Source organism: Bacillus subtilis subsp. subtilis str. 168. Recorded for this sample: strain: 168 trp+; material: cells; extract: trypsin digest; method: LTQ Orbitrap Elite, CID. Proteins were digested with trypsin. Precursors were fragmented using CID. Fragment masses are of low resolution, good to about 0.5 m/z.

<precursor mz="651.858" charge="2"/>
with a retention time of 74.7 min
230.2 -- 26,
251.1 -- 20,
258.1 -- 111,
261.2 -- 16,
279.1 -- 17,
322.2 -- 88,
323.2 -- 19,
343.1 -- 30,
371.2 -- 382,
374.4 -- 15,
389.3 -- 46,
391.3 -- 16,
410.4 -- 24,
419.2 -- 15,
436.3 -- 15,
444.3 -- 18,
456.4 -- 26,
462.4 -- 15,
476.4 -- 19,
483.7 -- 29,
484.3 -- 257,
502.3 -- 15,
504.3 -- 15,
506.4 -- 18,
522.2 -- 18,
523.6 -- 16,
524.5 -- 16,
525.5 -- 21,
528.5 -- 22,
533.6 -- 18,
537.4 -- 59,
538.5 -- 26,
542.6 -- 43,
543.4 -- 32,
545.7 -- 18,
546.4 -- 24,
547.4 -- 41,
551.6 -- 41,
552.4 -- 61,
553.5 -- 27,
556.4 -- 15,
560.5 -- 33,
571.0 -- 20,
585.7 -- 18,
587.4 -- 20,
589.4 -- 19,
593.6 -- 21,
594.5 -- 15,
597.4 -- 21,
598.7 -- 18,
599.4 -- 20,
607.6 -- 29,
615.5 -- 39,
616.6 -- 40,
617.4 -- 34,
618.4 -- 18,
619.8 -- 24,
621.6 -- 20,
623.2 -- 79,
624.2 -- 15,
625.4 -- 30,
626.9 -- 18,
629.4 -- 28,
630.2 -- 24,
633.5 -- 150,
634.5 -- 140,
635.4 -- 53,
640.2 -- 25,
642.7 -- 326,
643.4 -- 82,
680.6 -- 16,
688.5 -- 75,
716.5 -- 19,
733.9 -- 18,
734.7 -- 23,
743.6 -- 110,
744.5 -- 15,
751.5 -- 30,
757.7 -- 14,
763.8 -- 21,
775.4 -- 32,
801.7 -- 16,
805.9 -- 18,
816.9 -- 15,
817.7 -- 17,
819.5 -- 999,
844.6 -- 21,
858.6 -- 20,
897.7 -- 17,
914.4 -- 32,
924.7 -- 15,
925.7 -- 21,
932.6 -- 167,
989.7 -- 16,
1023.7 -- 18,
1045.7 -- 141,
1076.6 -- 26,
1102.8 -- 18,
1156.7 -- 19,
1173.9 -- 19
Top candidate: (+57.02)-AELLPVAYNQK [0.70]
Ions assigned: y7 = 819.5, b3 = 371.2, precursor-H2O++ = 642.7, b4 = 484.3, y8 = 932.6, y9 = 1045.7, b2 = 258.1, y4 = 552.4, y3 = 389.3, b7 = 751.5, y4 13C = 553.5, a2 = 230.2, a4 = 456.4, y7++ = 410.4